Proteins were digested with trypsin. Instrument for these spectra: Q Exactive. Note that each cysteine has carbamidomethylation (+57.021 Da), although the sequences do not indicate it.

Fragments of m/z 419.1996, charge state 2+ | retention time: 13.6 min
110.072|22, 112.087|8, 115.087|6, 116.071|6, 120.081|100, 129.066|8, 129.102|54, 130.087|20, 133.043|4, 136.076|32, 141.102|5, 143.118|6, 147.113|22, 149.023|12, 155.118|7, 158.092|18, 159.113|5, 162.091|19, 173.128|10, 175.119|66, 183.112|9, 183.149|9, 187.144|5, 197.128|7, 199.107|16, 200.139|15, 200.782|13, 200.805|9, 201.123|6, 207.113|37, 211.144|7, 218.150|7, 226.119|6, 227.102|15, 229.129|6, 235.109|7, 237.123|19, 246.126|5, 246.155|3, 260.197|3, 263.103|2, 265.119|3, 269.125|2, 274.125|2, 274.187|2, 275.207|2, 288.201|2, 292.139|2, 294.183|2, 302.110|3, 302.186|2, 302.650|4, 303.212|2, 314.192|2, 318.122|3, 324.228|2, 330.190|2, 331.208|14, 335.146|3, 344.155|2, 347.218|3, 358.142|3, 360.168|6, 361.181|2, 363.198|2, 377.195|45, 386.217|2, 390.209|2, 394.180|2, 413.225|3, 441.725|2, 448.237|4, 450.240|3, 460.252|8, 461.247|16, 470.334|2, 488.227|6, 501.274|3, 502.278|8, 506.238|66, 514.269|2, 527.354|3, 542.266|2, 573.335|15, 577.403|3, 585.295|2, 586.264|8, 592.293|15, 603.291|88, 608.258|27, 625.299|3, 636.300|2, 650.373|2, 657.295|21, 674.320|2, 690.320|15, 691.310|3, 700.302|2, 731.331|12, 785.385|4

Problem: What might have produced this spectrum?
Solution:
- FSPEMAR (secure)

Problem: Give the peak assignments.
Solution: 112.09 R-NH3 immonium, 120.08 F immonium, 158.09 y1-NH3, 175.12 y1, 199.11 int. PE-CO, 207.11 a2, 227.10 int. PE, 229.13 y2-NH3, 235.11 b2, 246.16 y2, 358.14 int. PEM, 360.17 y3-NH3, 377.20 y3, 488.23 y4-H2O, 506.24 y4, 586.26 y5-NH3, 603.29 y5, 690.32 y6

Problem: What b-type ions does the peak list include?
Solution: b2.

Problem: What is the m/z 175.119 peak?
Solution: The ion observed at m/z 175.119 is y1. It represents the last residue (R), charge 1+.

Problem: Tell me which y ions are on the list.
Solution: y1, y2, y3, y4, y5 and y6.